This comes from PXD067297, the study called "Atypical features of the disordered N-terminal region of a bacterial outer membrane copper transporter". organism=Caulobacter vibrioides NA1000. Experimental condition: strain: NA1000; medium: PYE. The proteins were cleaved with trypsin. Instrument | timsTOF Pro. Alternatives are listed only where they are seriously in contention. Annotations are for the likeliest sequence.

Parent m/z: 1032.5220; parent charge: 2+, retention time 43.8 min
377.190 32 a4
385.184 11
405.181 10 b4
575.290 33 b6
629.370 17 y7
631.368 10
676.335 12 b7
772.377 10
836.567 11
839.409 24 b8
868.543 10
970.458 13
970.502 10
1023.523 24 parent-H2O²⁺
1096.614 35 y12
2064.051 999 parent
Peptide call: (-17.03)-QGHVGLTYEPALADGALAAAR (prob. 0.90)
Elemental formula: C91H142N26O29
Calculated monoisotopic mass: 2063.0436 Da
Error: -6.9 ppm
Intensity explained: 94%
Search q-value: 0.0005
Organism: Caulobacter vibrioides
Precursor neutral mass: 2063.029 Da
Residues whose order the peaks leave open: Q1-V4, G5-L6, P10-D14, G15-R21